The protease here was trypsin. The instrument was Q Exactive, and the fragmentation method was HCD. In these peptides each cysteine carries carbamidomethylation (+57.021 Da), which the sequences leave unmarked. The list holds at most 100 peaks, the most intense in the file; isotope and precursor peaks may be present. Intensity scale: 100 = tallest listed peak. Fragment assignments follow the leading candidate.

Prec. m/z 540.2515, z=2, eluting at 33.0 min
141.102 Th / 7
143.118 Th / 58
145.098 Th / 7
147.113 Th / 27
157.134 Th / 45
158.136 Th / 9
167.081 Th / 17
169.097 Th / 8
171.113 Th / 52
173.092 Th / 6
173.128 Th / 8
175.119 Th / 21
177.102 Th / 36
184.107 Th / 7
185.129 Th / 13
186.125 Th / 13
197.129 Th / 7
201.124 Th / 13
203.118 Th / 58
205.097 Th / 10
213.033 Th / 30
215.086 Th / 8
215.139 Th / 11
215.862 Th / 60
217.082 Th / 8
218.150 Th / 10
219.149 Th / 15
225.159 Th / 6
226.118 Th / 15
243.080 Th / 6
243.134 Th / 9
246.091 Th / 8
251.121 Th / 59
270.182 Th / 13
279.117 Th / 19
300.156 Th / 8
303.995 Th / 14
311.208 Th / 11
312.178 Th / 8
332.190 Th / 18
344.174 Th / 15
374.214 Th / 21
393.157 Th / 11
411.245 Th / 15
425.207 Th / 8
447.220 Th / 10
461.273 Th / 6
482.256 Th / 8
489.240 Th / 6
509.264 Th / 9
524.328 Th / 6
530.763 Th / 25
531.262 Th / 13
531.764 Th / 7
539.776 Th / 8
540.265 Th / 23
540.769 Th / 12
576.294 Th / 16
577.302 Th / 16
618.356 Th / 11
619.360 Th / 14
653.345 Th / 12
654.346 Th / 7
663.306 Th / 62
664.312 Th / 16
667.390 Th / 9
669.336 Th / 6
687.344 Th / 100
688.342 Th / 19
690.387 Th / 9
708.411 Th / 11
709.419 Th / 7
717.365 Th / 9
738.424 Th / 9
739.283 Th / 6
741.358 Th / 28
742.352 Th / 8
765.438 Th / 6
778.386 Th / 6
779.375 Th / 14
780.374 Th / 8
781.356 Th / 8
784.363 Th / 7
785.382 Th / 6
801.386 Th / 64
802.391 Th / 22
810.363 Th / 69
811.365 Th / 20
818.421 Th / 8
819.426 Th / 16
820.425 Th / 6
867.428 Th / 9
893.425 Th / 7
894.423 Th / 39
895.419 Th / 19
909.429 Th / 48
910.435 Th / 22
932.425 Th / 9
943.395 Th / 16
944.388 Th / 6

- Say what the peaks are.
  175.119 [y1], 251.121 [a2], 279.117 [b2], 344.174 [y6++], 374.214 [y3], 393.157 [b3], 489.240 [y4], 669.336 [y6-H2O], 687.344 [y6], 688.342 [y6 isotope], 784.363 [y7-NH3], 801.386 [y7], 802.391 [y7 isotope], 932.425 [y8]

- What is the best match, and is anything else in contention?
  FMNPTDQAR
Confidence: 0.99
Next best: none

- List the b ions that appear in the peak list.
  b2 and b3.

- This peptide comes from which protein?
  WW domain binding protein 11 (WBP11, E1BNM6), residues 14 to 22.